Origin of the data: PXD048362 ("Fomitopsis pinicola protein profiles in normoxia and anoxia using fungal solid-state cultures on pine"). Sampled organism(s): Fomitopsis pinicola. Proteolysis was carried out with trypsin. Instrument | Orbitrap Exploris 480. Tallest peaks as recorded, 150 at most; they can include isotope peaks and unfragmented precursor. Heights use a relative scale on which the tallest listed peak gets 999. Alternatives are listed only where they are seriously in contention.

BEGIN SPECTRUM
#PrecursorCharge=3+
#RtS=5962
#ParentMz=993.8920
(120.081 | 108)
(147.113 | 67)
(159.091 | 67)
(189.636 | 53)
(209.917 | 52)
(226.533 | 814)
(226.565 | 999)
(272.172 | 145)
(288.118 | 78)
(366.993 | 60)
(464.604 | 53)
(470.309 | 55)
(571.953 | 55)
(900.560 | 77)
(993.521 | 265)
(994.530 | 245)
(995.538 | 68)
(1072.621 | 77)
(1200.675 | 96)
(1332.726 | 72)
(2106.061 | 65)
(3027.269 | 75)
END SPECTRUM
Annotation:
  272.172 y(2) +PR
  470.309 y(4) +VV
  900.560 y(8)
  1072.621 y(10) +GD
  1200.675 y(11) +Q
  288.118 b(3) +TAD
  120.081 Imm-F
Top hit: TADLVLLDVAPLSLGVAMQGDIFGIVVPR [weak, 60%]
Observed mass: 2978.654 Da